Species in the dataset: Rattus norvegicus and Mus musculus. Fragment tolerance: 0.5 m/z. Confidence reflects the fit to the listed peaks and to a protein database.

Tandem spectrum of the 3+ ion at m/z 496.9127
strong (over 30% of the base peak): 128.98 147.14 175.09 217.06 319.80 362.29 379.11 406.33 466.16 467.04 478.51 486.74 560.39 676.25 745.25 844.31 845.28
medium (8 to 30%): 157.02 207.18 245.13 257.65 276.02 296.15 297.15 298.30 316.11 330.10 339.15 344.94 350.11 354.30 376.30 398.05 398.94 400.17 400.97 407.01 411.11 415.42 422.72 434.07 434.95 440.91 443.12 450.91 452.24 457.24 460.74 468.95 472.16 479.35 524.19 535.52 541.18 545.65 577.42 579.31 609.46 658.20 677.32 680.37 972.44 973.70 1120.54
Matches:
- SSPFKVS[Phospho]PLSFGR 0.99
Chemical formula: C65H102N17O21P; Theoretical neutral mass: 1487.7174 Da; Intensity explained: 33%
Peak assignments: y1 175.09, y3 379.11, y4 466.16, y5 579.31, y6 676.25, y6++ 339.15, y8++ 472.16, y10++ 609.46, y9-H3PO4 972.44, y9-H3PO4++ 486.74, y10-H3PO4++ 560.39, a2 147.14, b2-H2O or y1-H2O 157.02, b7++ or b8-H3PO4++ 407.01, y4 M+1 467.04